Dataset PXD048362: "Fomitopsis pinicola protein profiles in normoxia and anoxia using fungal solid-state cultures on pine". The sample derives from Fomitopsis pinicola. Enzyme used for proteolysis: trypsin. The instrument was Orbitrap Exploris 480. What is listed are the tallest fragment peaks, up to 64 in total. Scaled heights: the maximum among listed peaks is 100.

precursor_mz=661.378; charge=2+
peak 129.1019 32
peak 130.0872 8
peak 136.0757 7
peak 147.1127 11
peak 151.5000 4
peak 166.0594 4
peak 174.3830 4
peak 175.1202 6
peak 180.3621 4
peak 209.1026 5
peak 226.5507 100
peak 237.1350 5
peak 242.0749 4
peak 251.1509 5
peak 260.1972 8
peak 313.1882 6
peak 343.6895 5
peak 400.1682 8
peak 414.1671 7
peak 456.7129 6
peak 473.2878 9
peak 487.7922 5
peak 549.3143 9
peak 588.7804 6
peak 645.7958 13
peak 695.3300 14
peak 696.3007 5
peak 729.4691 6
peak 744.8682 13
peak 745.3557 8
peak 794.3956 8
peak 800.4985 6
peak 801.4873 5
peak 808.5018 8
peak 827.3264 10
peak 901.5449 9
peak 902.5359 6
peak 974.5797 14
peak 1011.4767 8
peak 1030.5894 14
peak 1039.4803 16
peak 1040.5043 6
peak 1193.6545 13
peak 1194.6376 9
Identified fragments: y10 1030.5894; y11 1193.6545; y9 901.5449; Imm-Y 136.0757; y7 729.4691; y8 800.4985; y1 175.1202
Possible sequences:
1. KYETAVSVVLGR: 90%
PTMs: none; Elemental formula: C59H100N16O18; Calculated mass: 1320.7402 Da; Intensity explained: 13%; Measured neutral mass: 1320.741 Da